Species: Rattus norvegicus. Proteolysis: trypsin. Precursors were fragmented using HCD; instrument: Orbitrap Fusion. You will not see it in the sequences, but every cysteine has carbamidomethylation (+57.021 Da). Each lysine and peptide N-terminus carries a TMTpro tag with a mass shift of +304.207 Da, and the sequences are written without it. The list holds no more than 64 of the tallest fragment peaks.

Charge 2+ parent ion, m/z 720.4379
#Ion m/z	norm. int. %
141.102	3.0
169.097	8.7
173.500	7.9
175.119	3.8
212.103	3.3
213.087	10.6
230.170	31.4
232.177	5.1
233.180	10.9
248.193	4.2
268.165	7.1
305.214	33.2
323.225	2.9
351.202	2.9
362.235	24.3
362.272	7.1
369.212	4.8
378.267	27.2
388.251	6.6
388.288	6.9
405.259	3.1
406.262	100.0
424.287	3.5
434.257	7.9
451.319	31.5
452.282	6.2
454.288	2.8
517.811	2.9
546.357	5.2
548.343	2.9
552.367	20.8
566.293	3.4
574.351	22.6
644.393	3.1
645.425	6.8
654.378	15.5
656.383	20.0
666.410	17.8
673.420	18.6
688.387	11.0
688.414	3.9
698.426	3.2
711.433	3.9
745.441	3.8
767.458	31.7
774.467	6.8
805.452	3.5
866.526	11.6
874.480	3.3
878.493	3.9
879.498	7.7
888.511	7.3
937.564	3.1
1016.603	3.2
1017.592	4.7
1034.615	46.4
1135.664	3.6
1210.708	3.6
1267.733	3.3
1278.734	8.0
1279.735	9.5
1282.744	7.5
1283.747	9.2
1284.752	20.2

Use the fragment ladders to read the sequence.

Given a precursor m/z of 720.4379 and a charge of 2+, the neutral mass equals 1438.861 Da.

y ladder (C-terminus first), start = water + proton (19.018):
y1 451.319: +432.301 = K(+304.21)
y2 552.367: +101.048 = T
y3 666.410: +114.043 = N
y4 767.458: +101.048 = T
y5 866.526: +99.068 = V
y6 937.564: +71.038 = A
y7 1034.615: +97.051 = P
Taking the last y ion from MH+ leaves 405.25 = T with the terminal +304.21

b series | from N-terminus | start H+ (1.007):
b1 406.262: +405.255 = T with the terminal +304.21
b3 574.351: +168.089 = possibly A + P
b4 673.420: +99.069 = V
b5 774.467: +101.047 = T
b6 888.511: +114.044 = N
Whole peptide (MH+, less water) minus the last b ion: 533.35 = possibly K(+304.21) + T

The match is the peptide TPAVTNTK. Its calculated mass is 1438.864 Da.

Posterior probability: 0.99
Matched peaks: 141.10 internal-PA-28; 169.10 internal-PA; 268.17 internal-PAV; 305.21 tag ion; 369.21 internal-PAVT; 378.27 a(1); 406.26 b(1); 451.32 y(1); 517.81 y(7)^2; 546.36 a(3); 552.37 y(2); 574.35 b(3); 645.43 a(4); 666.41 y(3); 673.42 b(4); 711.43 p-18^2; 767.46 y(4); 774.47 b(5); 866.53 y(5); 888.51 b(6); 937.56 y(6); 1016.60 y(7)-18; 1017.59 y(7)-17; 1034.62 y(7)